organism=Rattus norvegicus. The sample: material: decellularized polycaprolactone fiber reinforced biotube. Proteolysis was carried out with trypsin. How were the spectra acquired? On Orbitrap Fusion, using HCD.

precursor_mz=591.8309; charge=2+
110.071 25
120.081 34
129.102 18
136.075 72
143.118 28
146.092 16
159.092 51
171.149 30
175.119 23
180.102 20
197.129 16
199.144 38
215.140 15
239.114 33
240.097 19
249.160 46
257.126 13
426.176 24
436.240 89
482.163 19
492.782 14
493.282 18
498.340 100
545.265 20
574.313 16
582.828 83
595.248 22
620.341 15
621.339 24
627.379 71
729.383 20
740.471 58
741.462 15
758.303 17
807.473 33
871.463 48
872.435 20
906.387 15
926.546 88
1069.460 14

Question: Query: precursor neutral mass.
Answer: Evaluating 2 × (m/z − 1.00728) gives 1181.647 Da.

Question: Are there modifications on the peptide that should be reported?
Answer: None.

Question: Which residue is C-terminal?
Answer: It is arginine (R).

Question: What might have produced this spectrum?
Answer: QQWLEPLLR (90%)

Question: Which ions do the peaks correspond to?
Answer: 175.119 -> y1, 498.340 -> y4, 627.379 -> y5, 740.471 -> y6, 926.546 -> y7, 257.126 -> b2, 239.114 -> b2-H2O, 240.097 -> b2-NH3, 426.176 -> b3-NH3, 582.828 -> prec-H2O²⁺, 159.092 -> W immonium

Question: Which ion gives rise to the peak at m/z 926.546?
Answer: The ion at m/z 926.546 is y7, corresponding to the last 7 residues (WLEPLLR), charge 1+.